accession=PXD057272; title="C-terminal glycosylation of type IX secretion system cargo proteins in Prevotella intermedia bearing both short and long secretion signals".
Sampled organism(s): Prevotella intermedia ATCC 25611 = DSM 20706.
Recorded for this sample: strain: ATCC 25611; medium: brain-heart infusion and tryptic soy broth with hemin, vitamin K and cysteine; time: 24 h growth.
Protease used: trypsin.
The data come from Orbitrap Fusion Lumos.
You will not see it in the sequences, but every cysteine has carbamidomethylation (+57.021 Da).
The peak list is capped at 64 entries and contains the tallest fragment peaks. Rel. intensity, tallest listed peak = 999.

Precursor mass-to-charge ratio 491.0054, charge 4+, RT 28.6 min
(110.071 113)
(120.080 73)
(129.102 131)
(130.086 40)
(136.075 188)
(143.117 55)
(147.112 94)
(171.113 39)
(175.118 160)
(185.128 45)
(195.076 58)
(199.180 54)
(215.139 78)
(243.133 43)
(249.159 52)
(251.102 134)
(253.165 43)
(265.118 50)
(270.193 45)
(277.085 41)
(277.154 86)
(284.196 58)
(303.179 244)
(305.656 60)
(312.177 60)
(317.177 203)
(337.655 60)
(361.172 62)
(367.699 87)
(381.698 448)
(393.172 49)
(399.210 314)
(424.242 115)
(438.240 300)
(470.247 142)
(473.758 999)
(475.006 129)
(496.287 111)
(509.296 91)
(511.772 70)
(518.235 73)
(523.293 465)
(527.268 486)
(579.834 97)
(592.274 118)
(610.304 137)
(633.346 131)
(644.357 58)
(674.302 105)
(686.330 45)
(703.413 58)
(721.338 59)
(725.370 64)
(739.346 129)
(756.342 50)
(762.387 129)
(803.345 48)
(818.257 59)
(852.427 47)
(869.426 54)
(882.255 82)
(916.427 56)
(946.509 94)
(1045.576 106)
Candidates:
* LRPEHEIAVIEM(+15.99)GASHR (prob. 99%)
Modified residues: oxidation on M12 | Calculated monoisotopic mass: 1959.9949 Da | Mass error: -1.2 ppm | Intensity explained: 71% | Cleavages seen: 14 of 16 | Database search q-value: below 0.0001 | Protein match: UDP-N-acetylmuramoyl-tripeptide--D-alanyl-D-alanine ligase (murF, A0A2A6EIR3) | Taxon: Prevotella intermedia | Observed mass: 1959.992 Da
Assigned peaks:
(110.071 113) = immonium H
(120.080 73) = none
(129.102 131) = none
(130.086 40) = none
(136.075 188) = none
(143.117 55) = internal AV-CO
(147.112 94) = none
(171.113 39) = internal AV
(175.118 160) = y1
(185.128 45) = internal IA
(195.076 58) = none
(199.180 54) = none
(215.139 78) = internal EI-CO
(243.133 43) = internal EI
(249.159 52) = none
(251.102 134) = none
(253.165 43) = b2-NH3
(265.118 50) = none
(270.193 45) = b2
(277.085 41) = internal EM(+15.99)
(277.154 86) = none
(284.196 58) = internal IAV
(303.179 244) = none
(305.656 60) = y6-CH4SO 2+
(312.177 60) = y2
(317.177 203) = b5 2+
(337.655 60) = y6 2+
(361.172 62) = none
(367.699 87) = none
(381.698 448) = b6 2+
(393.172 49) = y7-H2O 2+
(399.210 314) = y3
(424.242 115) = none
(438.240 300) = b7 2+
(470.247 142) = y4
(473.758 999) = b8 2+
(475.006 129) = precursor-CH4SO 4+
(496.287 111) = b4
(509.296 91) = none
(511.772 70) = none
(518.235 73) = none
(523.293 465) = b9 2+
(527.268 486) = y5
(579.834 97) = b10 2+
(592.274 118) = none
(610.304 137) = y6-CH4SO
(633.346 131) = b5
(644.357 58) = b11 2+
(674.302 105) = y6
(686.330 45) = none
(703.413 58) = none
(721.338 59) = none
(725.370 64) = none
(739.346 129) = y7-CH4SO
(756.342 50) = none
(762.387 129) = b6
(803.345 48) = y7
(818.257 59) = none
(852.427 47) = y8-CH4SO
(869.426 54) = none
(882.255 82) = none
(916.427 56) = y8
(946.509 94) = b8
(1045.576 106) = b9